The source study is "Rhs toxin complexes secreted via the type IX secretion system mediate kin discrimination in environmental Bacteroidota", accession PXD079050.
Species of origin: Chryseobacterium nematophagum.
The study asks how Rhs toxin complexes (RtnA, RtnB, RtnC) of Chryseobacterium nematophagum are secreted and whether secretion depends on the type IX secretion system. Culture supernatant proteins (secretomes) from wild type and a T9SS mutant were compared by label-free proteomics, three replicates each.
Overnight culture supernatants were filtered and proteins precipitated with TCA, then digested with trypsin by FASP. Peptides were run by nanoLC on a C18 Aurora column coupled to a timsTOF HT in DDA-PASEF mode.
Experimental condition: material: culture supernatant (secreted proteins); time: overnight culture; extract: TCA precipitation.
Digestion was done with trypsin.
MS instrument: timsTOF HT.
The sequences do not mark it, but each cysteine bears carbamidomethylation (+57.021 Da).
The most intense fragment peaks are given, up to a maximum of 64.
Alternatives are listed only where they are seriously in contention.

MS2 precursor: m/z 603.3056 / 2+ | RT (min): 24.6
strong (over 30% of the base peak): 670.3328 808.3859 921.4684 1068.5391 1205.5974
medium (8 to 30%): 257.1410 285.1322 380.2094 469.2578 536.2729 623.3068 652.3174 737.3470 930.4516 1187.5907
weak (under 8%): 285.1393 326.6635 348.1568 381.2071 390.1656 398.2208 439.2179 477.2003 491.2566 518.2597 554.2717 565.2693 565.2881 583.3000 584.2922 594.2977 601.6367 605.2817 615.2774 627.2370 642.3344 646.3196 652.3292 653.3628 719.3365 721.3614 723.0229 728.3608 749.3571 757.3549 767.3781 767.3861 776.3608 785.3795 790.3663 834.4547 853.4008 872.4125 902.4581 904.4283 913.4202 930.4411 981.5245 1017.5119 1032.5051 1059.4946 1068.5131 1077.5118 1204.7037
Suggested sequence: HFLANSPYEK
Confidence in the match: 99%
Next best: n/a
Calculated monoisotopic mass: 1204.5877 Da
Backbone bonds with an ion: 9 of 9
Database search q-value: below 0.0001
Residues whose order the peaks leave open: none
Annotation: 257.1410 = a2+ | 285.1322 = b2+ | 326.6635 = b6-H2O++ | 348.1568 = internal-SPY | 380.2094 = b3-H2O+ | 390.1656 = internal-PYE | 398.2208 = b3+ | 439.2179 = y3+ | 469.2578 = b4+ | 477.2003 = internal-SPYE | 518.2597 = y4-H2O+ | 536.2729 = y4+ | 565.2881 = b5-H2O+ | 583.3000 = b5+ | 594.2977 = prec-H2O++ | 623.3068 = y5+ | 642.3344 = a6+ | 652.3174 = b6-H2O+ | 670.3328 = b6+ | 719.3365 = y6-H2O+ | 737.3470 = y6+ | 767.3861 = b7+ | 790.3663 = y7-H2O+ | 808.3859 = y7+ | 902.4581 = a8+ | 913.4202 = b8-NH3+ | 921.4684 = y8+ | 930.4516 = b8+ | 1059.4946 = b9+ | 1068.5391 = y9+ | 1205.5974 = prec+